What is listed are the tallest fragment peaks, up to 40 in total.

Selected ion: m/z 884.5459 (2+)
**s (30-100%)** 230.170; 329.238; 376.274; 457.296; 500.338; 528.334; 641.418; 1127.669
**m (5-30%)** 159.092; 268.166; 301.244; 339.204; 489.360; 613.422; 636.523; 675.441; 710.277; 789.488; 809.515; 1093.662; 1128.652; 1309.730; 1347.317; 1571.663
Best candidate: [+229.1629]-VQAIPAVANWIK[+229.1629]
Chance of being right: 99%
Runners-up: none
Calculated mass: 1767.0813 Da; Precursor error: -2.3 ppm; Matched intensity: 93%; Bonds covered: 9 of 11; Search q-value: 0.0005; Source protein: Hematopoietic prostaglandin D synthase (HPGDS, O60760); Residues: 181-192; Taxon: Homo sapiens
Ion assignments:
528.334  b3
641.418  b4
230.170  cleaved tag
457.296  b2
376.274  y1
1127.669  y8
500.338  a3
329.238  b1
675.441  y3
159.092  immonium W
301.244  a1
613.422  a4
268.166  int. PAV
809.515  b6
489.360  y2
339.204  int. PAVA
1093.662  b9
789.488  y4

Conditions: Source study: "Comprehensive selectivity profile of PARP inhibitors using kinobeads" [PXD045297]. This one is from Homo sapiens. Digested with trypsin.